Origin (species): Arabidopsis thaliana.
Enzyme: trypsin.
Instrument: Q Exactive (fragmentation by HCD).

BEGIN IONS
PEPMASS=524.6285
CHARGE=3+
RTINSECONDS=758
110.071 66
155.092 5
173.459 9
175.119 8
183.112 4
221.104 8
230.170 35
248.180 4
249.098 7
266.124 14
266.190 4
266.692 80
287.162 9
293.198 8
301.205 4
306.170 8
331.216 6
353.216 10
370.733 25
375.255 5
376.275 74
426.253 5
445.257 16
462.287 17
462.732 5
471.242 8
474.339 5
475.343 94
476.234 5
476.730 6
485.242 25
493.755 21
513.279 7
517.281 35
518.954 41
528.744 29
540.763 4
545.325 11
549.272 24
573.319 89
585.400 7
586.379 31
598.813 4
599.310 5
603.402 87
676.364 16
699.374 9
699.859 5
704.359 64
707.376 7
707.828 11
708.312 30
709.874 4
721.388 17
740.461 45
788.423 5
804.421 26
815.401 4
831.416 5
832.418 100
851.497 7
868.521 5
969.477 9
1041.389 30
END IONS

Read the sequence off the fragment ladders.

Precursor m/z 524.6285, charge 3+, neutral mass 1570.864 Da.

Series: y; read from: C-terminus; start: water plus a proton (19.018):
y1 376.275: +357.257 = K(+229.16)
y2 475.343: +99.068 = V
y3 603.402: +128.059 = Q
y4 740.461: +137.059 = H
y5 868.521: +128.060 = Q
Remainder from the last y ion to MH+: 703.35 = an unread stretch

b ladder from the N-terminus, baseline proton = 1.007:
b1 331.216: +330.209 = T with the terminal +229.16
b2 445.257: +114.041 = N
b3 573.319: +128.062 = Q
b4 704.359: +131.040 = M
b5 832.418: +128.059 = Q
b6 969.477: +137.059 = H
Beyond the last b ion, up to the whole peptide (MH+, less water): 584.38 = an unread stretch

(+229.16)-TNQMQHQVK(+229.16) matches; calculated mass 1570.866 Da.

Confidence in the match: 99%
Assignments: 832.418 = b5, 475.343 = y2, 573.319 = b3, 603.402 = y3, 376.275 = y1, 110.071 = immonium H, 704.359 = b4, 740.461 = y4, 518.954 = precursor-17(3+), 230.170 = whole tag, 586.379 = y3-17, 804.421 = a5, 370.733 = y4(2+), 485.242 = b6(2+), 549.272 = b7(2+), 445.257 = b2, 676.364 = a4, 266.124 = internal QH, 545.325 = a3, 969.477 = b6, 851.497 = y5-17, 331.216 = b1, 476.730 = b6-17(2+), 426.253 = y5-17(2+), 868.521 = y5, 476.234 = b6-18(2+), 540.763 = b7-17(2+)